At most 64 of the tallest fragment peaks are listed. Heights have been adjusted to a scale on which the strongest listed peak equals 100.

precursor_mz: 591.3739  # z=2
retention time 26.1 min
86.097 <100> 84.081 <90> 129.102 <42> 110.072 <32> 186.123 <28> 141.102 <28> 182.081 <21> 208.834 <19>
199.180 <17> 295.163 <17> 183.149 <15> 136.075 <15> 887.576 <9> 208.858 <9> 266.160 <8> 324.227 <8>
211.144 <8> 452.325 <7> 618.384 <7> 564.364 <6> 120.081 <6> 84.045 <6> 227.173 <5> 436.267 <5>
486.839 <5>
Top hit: KIH(+57.02)KPILLY
Est. probability: 70%
Not ruled out: (+57.02)-KIHKPILLY (10%); K(+57.02)IHKPILLY (5%)
The site of the modification is ambiguous.
Source protein: Venom protein (A0A646QCB0) | Location: 63-71 | Measured neutral mass: 1180.733 Da
Labelled peaks under the best match:
m/z 86.097: immonium L/I
m/z 84.081: immonium K-17
m/z 110.072: immonium H
m/z 182.081: y1
m/z 199.180: internal IL-28
m/z 295.163: y2
m/z 183.149: internal PI-28
m/z 136.075: immonium Y
m/z 887.576: b7
m/z 324.227: internal PIL
m/z 211.144: internal PI
m/z 452.325: internal KPIL
m/z 618.384: y5
m/z 564.364: b4
m/z 227.173: internal IL
m/z 436.267: b3

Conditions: Recorded for this sample: organism: Hemiscolopendra marginata; material: whole venom; extract: tryptic digest with spiked E. coli protein standards. The proteins were cleaved with trypsin. Acquisition instrument: Q Exactive HF.